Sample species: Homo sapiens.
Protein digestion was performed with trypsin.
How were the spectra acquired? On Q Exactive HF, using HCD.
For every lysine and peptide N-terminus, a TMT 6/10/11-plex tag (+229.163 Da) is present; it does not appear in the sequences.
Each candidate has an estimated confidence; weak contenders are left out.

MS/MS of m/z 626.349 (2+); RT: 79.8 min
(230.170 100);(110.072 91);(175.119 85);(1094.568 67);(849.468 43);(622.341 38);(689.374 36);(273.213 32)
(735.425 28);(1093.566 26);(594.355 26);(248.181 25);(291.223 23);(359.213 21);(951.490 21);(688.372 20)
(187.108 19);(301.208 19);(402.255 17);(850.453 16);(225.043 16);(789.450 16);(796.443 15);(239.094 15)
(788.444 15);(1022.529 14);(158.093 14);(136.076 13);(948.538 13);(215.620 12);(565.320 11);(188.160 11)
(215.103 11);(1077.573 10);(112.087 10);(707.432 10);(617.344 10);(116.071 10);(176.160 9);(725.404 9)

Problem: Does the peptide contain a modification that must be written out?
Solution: No modifications to list.

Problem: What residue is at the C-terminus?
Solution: That is arginine (R).

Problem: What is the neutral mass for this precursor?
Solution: By the relation M = (m/z − 1.00728) × 2, M is 1250.683 Da.

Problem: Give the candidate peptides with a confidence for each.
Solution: ATYGLNVER
P(correct): 99%

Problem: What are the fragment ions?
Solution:
mz,ion
175.119,y1+
951.490,y8+
301.208,b1+
402.255,b2+
565.320,b3+
622.341,b4+
735.425,b5+
849.468,b6+
948.538,b7+
1077.573,b8+
158.093,y1-NH3+
273.213,a1+
707.432,a5+
617.344,precursor-H2O++
112.087,R-NH3 immonium
136.076,Y immonium
230.170,cleaved tag

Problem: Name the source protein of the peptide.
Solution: Arf-GAP with GTPase, ANK repeat and PH domain-containing protein 1 (AGAP1, Q9UPQ3), residues 212 to 220 (other genes whose proteins hold it: 1).

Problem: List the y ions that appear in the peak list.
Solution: y1 and y8.